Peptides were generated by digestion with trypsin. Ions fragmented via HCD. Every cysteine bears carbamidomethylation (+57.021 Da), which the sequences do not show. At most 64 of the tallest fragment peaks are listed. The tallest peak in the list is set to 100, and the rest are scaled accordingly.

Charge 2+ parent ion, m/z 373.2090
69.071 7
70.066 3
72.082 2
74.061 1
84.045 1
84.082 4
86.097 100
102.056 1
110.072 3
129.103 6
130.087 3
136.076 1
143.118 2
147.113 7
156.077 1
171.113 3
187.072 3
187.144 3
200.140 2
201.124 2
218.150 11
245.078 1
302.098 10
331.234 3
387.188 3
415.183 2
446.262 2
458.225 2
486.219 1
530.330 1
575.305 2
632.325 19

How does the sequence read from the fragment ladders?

Neutral mass 744.403 Da (precursor m/z 373.2090, 2+).

The y-ion series, read from the C-terminus, with a start of 19.018 (water plus a proton):
y1 147.113: +128.095 = K
y2 218.150: +71.037 = A
y3 331.234: +113.084 = L/I
y4 446.262: +115.028 = D
y5 575.305: +129.043 = E
y6 632.325: +57.020 = G
From the final y ion to the whole peptide (MH+): 113.09 = L/I

b series, N-terminal end first, starting from the mass of a proton (1.007):
b2 171.113: +170.106 = a gap (could be A + V, or G + L/I, in either order)
b4 415.183: +244.070 = a gap (could be D + E, or M(+15.99) + P, in either order)
How far from the last b ion to MH+ minus water? 312.22 = a gap consistent with R + R

Result: IGEDIAK, 744.402 Da (calculated). Telling L from I takes more than these masses.

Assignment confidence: confident, 99%
Fragment ions:
m/z 84.045: immonium E-H2O
m/z 84.082: immonium K-NH3
m/z 86.097: immonium L/I
m/z 102.056: immonium E
m/z 129.103: y1-H2O
m/z 130.087: y1-NH3
m/z 143.118: a2
m/z 147.113: y1
m/z 171.113: b2
m/z 187.072: internal-GE
m/z 200.140: y2-H2O
m/z 201.124: y2-NH3
m/z 218.150: y2
m/z 245.078: internal-ED
m/z 302.098: internal-GED
m/z 331.234: y3
m/z 387.188: a4
m/z 415.183: b4
m/z 446.262: y4
m/z 575.305: y5
m/z 632.325: y6